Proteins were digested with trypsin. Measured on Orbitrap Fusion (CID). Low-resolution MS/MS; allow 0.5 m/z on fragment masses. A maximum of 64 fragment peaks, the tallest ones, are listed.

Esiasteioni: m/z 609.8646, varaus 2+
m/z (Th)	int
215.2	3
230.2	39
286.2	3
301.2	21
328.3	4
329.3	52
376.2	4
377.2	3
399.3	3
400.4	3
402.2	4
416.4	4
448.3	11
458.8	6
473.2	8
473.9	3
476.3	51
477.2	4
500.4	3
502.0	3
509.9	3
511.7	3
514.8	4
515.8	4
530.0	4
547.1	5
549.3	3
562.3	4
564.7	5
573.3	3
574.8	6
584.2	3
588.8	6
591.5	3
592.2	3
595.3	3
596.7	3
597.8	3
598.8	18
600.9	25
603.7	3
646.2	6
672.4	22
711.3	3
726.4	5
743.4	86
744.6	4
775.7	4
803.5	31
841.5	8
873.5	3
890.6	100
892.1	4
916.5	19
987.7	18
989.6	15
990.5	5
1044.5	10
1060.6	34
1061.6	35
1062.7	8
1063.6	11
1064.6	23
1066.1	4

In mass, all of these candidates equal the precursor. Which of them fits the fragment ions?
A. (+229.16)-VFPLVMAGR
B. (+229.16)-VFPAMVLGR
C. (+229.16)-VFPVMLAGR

Answer: C
Series b and y, matched ions: 9 for A, 10 for B and 13 for C.

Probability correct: 0.99
Identified fragments: y7 at 743.4, y8 at 890.6, b1 at 329.3, b2 at 476.3, b3 at 573.3, b4 at 672.4, b5 at 803.5, b6 at 916.5, b7 at 987.7, b8 at 1044.5, y2-NH3 at 215.2, y3-NH3 at 286.2, y7-NH3 at 726.4, y8-NH3 at 873.5, a1 at 301.2, a2 at 448.3, parent-H2O²⁺ at 600.9, b2+i at 477.2, y7+i at 744.6